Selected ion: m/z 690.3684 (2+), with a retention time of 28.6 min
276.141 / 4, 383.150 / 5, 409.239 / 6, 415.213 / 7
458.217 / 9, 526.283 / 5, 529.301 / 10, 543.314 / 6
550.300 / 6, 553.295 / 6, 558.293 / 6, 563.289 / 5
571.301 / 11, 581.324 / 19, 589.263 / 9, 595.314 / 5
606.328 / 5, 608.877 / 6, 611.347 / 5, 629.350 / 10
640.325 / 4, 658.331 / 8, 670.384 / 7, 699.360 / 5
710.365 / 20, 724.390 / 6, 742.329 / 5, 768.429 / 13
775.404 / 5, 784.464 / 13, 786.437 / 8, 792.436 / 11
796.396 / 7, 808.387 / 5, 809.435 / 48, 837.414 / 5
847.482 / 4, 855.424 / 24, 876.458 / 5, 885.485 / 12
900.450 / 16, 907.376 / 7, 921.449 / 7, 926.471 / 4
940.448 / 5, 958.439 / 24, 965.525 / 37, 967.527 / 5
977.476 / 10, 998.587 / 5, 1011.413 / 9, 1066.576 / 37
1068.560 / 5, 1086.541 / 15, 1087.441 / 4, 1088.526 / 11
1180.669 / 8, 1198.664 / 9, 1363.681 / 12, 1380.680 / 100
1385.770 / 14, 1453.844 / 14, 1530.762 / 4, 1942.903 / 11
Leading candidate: AEITGVVETAKVY
Reliability: high
Precursor error: -8.8 ppm
Bonds covered: 9 of 12
From protein: RNA polymerase-associated protein RTF1 homolog (RTF1, Q92541)
Location: 403-415
Measured neutral mass: 1378.722 Da
Order taken from the database: A1-I3, G5-V6
Peak labels: [(409.239, "y3"), (415.213, "b4"), (543.314, "a6"), (550.300, "b11^2"), (553.295, "b6-H2O"), (571.301, "b6"), (581.324, "y5"), (670.384, "b7"), (710.365, "y6"), (809.435, "y7"), (900.450, "b9"), (965.525, "y9"), (1066.576, "y10"), (1180.669, "b12-H2O"), (1198.664, "b12")]

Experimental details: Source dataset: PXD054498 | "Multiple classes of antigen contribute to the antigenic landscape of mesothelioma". The sample was obtained from Homo sapiens. Sample details: material: pleural effusion cells; clinical group: epithelioid malignant pleural mesothelioma; extract: HLA class I peptides (W6/32 immunoprecipitation). Was there a digestion step? No, the peptides were measured without protease treatment. Tandem mass spectra were obtained on Bruker Daltonics timsTOF series.